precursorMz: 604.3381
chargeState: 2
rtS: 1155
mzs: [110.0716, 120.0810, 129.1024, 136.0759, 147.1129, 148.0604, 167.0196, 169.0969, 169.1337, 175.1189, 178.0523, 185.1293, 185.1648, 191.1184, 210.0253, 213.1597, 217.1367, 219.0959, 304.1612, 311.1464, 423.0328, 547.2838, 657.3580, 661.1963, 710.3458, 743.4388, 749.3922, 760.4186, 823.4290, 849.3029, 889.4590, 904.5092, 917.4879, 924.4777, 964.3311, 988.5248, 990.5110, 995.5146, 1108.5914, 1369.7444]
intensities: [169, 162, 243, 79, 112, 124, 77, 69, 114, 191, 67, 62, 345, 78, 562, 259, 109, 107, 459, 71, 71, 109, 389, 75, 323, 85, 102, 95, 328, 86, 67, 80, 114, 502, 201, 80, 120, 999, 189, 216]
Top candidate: VLATLYKDER 99%
Modifications: none; Share of listed intensity explained: 51%; Protein: COP9 signalosome complex subunit 4 (ACA1_198570, L8H5C2); Protein positions: 237-246; Species: Acanthamoeba castellanii
What each peak is: immonium Y (136.0759) | y1 (175.1189) | int LA (185.1293) | a2 (185.1648) | b2 (213.1597) | y2 (304.1612) | y4 (547.2838) | y5 (710.3458) | y6 (823.4290) | b8 (904.5092) | y7 (924.4777) | y8 (995.5146) | y9 (1108.5914)

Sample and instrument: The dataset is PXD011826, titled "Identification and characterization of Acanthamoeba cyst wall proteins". The sample was taken from Acanthamoeba castellanii str. Neff. Sample conditions: strain: Neff; material: purified mature cyst walls. Protein digestion was performed with trypsin.